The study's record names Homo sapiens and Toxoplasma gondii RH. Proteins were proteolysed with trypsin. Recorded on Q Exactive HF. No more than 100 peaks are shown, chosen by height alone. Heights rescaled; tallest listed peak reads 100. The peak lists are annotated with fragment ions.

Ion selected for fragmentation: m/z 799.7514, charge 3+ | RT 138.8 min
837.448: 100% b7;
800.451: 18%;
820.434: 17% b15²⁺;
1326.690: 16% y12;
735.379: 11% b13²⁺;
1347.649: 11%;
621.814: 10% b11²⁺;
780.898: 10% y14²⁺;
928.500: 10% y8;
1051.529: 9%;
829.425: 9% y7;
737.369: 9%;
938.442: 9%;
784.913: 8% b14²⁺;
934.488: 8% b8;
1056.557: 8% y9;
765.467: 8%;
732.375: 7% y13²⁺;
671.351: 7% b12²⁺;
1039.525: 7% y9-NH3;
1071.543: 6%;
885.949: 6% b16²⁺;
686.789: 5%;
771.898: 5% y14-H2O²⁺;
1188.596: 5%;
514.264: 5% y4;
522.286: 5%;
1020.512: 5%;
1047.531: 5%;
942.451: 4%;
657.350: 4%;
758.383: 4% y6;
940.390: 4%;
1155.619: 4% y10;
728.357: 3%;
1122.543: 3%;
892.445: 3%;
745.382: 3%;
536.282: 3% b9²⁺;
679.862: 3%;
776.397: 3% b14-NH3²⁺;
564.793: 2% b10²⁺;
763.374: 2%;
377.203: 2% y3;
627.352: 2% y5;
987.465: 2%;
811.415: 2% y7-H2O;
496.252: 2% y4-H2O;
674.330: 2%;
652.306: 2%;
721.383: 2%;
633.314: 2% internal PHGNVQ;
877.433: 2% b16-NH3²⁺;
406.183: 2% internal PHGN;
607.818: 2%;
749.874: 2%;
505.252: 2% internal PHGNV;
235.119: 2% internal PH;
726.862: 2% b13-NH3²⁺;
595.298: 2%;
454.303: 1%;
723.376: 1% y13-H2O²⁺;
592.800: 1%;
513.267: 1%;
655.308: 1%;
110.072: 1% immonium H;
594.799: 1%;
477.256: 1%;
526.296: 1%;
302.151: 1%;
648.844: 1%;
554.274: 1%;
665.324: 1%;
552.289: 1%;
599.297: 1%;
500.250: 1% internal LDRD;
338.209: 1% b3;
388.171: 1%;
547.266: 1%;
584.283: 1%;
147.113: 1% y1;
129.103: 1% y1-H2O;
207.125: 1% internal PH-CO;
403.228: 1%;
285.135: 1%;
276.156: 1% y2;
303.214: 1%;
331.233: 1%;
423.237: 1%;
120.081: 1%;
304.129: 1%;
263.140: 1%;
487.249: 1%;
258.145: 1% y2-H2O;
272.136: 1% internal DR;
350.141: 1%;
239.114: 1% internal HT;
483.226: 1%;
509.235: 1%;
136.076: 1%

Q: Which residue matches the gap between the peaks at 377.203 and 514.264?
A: The spacing comes out at 137.061. That corresponds to histidine (H), residue mass 137.059.

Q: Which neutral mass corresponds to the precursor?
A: 2396.232 Da, which is the difference m/z − 1.00728 multiplied by 3.

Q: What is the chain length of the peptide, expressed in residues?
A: 21 residues long.

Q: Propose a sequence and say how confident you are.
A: [Gln->pyro-Glu]-QLLLDRDPHGNVQVAMIHTEK (prob. 99%)

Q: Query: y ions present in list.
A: y1, y2, y3, y4, y5, y6, y7, y8, y9, y10, y12, y13 and y14.